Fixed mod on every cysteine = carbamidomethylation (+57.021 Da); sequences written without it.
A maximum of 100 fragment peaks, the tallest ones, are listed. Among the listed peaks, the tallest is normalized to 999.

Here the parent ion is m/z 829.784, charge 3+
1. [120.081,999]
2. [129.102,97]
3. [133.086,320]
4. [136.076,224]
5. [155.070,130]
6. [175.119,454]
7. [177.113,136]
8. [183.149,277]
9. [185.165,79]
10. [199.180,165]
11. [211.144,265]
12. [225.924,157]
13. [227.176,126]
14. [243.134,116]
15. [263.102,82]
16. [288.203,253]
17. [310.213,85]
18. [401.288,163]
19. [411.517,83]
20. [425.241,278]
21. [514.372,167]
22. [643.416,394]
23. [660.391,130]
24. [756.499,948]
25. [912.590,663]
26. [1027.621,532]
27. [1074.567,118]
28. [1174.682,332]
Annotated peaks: 175.12 -> y1; 288.20 -> y2; 401.29 -> y3; 514.37 -> y4; 643.42 -> y5; 756.50 -> y6; 912.59 -> y8; 1027.62 -> y9; 1174.68 -> y10; 227.18 -> b2; 199.18 -> a2; 183.15 -> internal LP-CO; 211.14 -> internal LP; 243.13 -> internal LE; 263.10 -> internal FD; 310.21 -> internal PIV; 425.24 -> internal PIVD; 120.08 -> F immonium
Interpretation: LLPIVDASSSDSGAFDGVLELLLR - 90%
Modified residues: none
Formula: C111H183N27O37
Monoisotopic mass: 2486.3268 Da
Matched intensity: 81%
Cleavages seen: 10 of 23
Protein match: glutamate synthase (NADH) (LOC101254281, A0A3Q7FKX4)
Position in protein: 389-412

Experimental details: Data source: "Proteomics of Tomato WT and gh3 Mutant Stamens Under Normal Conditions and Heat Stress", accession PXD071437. The specimen is from Solanum lycopersicum. Proteomes of tomato Micro-Tom wild type and gh3 mutant stamens are compared. Stamens from 10 mm buds were sampled under normal conditions and after 5 days of heat stress. The design tests genotype and heat effects. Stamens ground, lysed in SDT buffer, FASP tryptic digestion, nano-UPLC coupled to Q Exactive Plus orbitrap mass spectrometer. Digestion protease: trypsin.